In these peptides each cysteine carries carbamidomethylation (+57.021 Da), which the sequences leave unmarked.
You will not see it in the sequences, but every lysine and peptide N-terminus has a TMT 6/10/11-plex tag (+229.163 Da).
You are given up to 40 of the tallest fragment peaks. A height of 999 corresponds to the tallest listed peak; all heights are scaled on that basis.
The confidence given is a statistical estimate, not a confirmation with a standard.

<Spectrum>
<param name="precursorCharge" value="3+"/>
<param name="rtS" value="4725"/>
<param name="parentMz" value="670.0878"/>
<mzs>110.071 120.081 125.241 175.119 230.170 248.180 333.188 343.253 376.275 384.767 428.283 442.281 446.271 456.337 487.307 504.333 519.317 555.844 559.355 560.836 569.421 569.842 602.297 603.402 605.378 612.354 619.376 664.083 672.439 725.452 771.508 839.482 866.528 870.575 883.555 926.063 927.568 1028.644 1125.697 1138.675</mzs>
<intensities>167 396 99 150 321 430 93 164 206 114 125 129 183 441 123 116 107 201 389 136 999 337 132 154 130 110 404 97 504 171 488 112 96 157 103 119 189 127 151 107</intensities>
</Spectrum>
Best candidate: LRPSISPGTVVILLTGR (0.99)
Mods: only the fixed ones | Chemical formula: C88[13C]4H163N24[15N]O24 | Calculated monoisotopic mass: 2007.2407 Da | Mass error: +0.4 ppm | Share of listed intensity explained: 50% | Cleavages seen: 11 of 16 | From protein: Large ribosomal subunit protein eL6 (rpl6, A0A8C4ZEL1) | Residues: 113-129 | Taxon: Gadus morhua
Peaks accounted for:
175.119 y1
230.170 intact tag
333.188 y3
343.253 b1
442.281 b6(2+)
446.271 y4
519.317 b8(2+)
559.355 y5
560.836 b9-H2O(2+)
569.842 b9(2+)
619.376 b10(2+)
664.083 parent-H2O(3+)
672.439 y6
725.452 b12(2+)
771.508 y7
866.528 b6-NH3
870.575 y8
883.555 b6
1028.644 y10
1125.697 y11
1138.675 b9

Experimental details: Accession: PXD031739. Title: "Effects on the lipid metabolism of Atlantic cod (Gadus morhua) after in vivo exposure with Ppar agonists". Taxon: Gadus morhua. Experimental condition: material: liver. Cleavage enzyme: trypsin. The peptide ions were fragmented by HCD; the mass spectrometer was Q Exactive.